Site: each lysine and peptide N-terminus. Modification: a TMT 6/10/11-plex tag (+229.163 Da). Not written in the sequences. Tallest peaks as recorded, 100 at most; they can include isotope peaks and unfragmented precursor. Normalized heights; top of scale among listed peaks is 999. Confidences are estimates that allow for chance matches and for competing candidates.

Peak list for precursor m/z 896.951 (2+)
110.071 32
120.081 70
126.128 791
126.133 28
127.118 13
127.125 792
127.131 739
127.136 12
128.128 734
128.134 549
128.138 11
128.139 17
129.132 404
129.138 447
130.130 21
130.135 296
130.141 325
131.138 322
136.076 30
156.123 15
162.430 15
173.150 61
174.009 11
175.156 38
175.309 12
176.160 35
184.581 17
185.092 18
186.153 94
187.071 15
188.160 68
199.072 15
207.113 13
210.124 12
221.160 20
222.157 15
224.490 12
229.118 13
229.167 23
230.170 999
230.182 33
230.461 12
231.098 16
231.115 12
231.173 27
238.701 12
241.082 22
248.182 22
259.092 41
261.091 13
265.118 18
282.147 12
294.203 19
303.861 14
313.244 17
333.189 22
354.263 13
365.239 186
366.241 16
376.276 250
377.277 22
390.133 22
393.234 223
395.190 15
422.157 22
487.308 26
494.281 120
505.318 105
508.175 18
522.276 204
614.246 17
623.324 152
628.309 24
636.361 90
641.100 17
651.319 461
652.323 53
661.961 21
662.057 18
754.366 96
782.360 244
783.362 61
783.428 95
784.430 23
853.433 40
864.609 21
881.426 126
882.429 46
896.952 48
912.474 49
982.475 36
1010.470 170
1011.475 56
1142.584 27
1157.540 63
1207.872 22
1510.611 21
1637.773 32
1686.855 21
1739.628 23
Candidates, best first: {"YEEMVEFMEK": "confident, 99%"}
Modifications: only the fixed ones; Explained intensity: 90%; Bonds covered: 9 of 9; Order taken from the database: none
Ion assignments: 120.081 imm F, 126.128 reporter ion, 126.133 reporter ion, 127.118 reporter ion, 127.125 reporter ion, 127.131 reporter ion, 127.136 reporter ion, 128.128 reporter ion, 128.134 reporter ion, 128.138 reporter ion, 128.139 reporter ion, 129.132 reporter ion, 129.138 reporter ion, 130.130 reporter ion, 130.135 reporter ion, 130.141 reporter ion, 131.138 reporter ion, 136.076 imm Y, 229.118 internal VE, 230.170 cleaved tag, 231.098 internal EE-CO, 231.115 internal MV, 241.082 internal EE-H2O, 259.092 internal EE, 261.091 internal EM, 365.239 a1+, 366.241 a1+ 13C, 376.276 y1+, 377.277 y1+ 13C, 390.133 internal EEM, 393.234 b1+, 487.308 y2-H2O+, 494.281 a2+, 505.318 y2+, 522.276 b2+, 623.324 a3+, 636.361 y3+, 651.319 b3+, 652.323 b3+ 13C, 754.366 a4+, 782.360 b4+, 783.362 b4+ 13C, 783.428 y4+, 784.430 y4+ 13C, 853.433 a5+, 881.426 b5+, 882.429 b5+ 13C, 896.952 p++, 912.474 y5+, 982.475 a6+, 1010.470 b6+, 1011.475 b6+ 13C, 1142.584 y7+, 1157.540 b7+

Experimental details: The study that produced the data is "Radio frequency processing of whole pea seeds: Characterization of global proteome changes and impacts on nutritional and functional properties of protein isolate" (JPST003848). Source species: Lathyrus oleraceus subsp. oleraceus. The digest was prepared with trypsin. Acquisition details: instrument Q Exactive, fragmentation HCD.